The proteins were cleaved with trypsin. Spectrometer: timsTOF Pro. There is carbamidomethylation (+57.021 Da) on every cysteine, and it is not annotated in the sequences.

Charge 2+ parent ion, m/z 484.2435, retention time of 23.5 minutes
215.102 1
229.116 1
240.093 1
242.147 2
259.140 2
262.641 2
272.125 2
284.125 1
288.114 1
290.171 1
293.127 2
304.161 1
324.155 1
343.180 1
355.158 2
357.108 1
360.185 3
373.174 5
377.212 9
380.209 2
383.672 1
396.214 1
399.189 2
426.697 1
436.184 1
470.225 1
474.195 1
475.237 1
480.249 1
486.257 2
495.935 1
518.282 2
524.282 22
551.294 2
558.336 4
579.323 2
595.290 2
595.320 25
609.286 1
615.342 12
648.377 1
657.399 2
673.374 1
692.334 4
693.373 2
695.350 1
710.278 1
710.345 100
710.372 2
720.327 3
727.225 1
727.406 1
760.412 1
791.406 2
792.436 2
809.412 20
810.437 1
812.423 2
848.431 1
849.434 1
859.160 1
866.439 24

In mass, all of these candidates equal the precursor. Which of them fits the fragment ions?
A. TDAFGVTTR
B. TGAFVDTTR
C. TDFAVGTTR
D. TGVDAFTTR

The answer is D.

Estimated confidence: 0.99
Fragment ions: [(215.102, "int. VD"), (259.140, "y2-NH3"), (262.641, "y4^2"), (272.125, "int. GVD"), (355.158, "b4-H2O"), (360.185, "y3-NH3"), (373.174, "b4"), (377.212, "y3"), (475.237, "p-H2O^2"), (524.282, "y4"), (595.320, "y5"), (692.334, "b7"), (710.345, "y6"), (791.406, "y7-H2O"), (809.412, "y7"), (848.431, "y8-H2O"), (866.439, "y8")]